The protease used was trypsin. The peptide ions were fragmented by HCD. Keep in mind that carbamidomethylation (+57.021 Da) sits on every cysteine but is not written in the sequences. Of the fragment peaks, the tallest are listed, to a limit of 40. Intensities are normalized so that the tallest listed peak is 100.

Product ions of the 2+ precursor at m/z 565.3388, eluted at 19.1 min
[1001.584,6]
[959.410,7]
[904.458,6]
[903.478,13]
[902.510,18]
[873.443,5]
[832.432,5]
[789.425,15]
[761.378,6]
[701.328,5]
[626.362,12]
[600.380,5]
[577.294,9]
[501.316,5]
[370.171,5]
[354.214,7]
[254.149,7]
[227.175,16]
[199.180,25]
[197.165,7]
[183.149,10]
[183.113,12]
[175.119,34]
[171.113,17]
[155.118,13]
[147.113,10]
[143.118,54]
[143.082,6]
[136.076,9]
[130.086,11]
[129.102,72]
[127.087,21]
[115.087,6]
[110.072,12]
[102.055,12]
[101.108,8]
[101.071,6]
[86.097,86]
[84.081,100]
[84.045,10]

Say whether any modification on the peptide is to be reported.
No, nothing to report.

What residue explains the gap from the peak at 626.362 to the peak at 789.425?
A difference of 163.063 is observed; it matches tyrosine (Y), residue mass 163.063.

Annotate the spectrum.
175.119 y1 +R, 626.362 y6, 789.425 y7 +Y, 902.510 y8 +L, 1001.584 y9 +V, 354.214 y3-17, 101.108 a1, 84.081 immonium K-17, 86.097 immonium L/I, 136.076 immonium Y

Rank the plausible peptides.
KVLYGPTPVR
Certainty: 0.99

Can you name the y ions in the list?
y1, y6, y7, y8 and y9.